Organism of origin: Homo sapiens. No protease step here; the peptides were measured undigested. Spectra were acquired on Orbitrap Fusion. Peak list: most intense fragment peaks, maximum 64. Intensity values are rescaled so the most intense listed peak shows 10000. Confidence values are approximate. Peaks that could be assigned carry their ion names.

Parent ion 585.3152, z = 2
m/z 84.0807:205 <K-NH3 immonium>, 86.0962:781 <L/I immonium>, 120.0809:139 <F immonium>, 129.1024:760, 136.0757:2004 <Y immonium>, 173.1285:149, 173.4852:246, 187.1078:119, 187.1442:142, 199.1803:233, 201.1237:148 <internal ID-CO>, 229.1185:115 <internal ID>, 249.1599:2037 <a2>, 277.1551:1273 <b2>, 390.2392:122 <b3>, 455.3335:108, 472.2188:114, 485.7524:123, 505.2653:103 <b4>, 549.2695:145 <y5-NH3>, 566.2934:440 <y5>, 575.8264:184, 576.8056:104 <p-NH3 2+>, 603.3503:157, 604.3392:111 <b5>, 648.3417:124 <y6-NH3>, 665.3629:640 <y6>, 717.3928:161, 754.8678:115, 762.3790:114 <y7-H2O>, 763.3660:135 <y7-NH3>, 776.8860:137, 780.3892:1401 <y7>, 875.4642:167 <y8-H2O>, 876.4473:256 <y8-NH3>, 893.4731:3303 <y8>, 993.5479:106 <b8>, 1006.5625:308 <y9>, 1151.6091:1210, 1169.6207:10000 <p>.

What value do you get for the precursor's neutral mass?
The value is 1168.616 Da, the product of (m/z − 1.00728) and 2.

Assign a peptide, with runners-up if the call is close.
YLIDVKFNGT
Confidence: 99%

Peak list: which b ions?
b2, b3, b4, b5 and b8.